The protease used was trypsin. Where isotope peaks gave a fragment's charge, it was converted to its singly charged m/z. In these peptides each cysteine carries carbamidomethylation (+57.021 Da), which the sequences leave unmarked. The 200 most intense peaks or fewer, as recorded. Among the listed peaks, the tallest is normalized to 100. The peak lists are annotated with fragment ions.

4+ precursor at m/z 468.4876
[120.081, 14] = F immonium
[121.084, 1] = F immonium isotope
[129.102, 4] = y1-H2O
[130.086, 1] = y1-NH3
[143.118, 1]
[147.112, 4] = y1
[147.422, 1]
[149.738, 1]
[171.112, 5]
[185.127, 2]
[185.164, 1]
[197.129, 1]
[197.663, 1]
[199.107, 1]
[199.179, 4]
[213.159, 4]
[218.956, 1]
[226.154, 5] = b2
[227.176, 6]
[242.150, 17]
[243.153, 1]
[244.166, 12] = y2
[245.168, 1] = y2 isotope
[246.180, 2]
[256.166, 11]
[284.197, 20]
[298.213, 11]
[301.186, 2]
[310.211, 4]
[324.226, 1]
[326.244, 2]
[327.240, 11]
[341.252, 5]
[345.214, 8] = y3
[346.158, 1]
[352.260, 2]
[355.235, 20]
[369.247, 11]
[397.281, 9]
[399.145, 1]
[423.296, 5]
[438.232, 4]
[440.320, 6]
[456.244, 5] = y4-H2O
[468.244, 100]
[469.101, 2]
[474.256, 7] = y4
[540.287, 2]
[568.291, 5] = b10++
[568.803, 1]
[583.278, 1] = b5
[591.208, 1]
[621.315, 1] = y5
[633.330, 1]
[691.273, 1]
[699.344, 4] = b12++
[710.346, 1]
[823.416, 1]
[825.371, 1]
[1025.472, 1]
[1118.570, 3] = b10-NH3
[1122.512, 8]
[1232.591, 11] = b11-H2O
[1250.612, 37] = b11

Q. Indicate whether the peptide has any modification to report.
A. No modifications to list.

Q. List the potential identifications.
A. {"KPQDNLRPEGDFETPK": "99%"}

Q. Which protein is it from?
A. Titin isoform X2 (LOC118265809, A0A9R0EWM4, Spodoptera frugiperda), residues 1696 to 1711 (not unique: other genes encoding it, 2).

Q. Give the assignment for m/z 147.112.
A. m/z 147.112 is identified as y1, representing the last residue (K), charge 1+.

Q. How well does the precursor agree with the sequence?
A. Computed m/z 468.4878, giving -0.4 ppm error.

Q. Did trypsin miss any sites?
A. Zero missed sites.